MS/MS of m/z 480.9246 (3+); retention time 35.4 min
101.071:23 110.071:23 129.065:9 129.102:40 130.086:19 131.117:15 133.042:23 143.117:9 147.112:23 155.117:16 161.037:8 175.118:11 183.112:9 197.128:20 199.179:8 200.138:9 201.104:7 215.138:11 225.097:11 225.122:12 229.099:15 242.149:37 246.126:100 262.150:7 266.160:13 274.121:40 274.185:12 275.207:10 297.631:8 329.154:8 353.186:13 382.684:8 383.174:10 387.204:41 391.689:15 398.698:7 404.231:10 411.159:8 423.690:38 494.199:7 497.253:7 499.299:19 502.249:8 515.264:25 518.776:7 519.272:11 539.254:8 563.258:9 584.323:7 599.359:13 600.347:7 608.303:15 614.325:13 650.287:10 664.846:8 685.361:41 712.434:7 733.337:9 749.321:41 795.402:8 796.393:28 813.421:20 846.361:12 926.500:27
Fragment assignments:
* 147.112 = y1
* 275.207 = y2
* 499.299 = y4
* 614.325 = y5
* 685.361 = y6
* 813.421 = y7
* 926.500 = y8
* 584.323 = y10^2+
* 274.121 = b2
* 387.204 = b3
* 515.264 = b4
* 129.102 = y1-H2O
* 130.086 = y1-NH3
* 795.402 = y7-H2O
* 796.393 = y7-NH3
* 398.698 = y7-NH3^2+
* 518.776 = y9-H2O^2+
* 519.272 = y9-NH3^2+
* 497.253 = b4-H2O
* 133.042 = a1
* 246.126 = a2
* 225.097 = internal SH
* 242.149 = internal LQ
* 266.160 = internal HK
* 411.159 = internal ADSH
* 101.071 = imm. Q
* 110.071 = imm. H
Candidate peptides: {"C[+57.0215]LLQIQADSHKK": "very strong, 99%"}
Formula: C61H105N19O19S
Monoisotopic mass: 1439.7555 Da
Mass error: -2.4 ppm
Bond coverage: 9 of 11
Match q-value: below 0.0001
Protein match: SLC25A20_29 (MEDL_25541, A0A8S3RPJ2)
Location: 133-144

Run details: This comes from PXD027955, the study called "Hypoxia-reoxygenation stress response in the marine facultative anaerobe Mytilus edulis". Sample organism: Mytilus edulis. The enzyme used for digestion was trypsin. Which instrument? Q Exactive.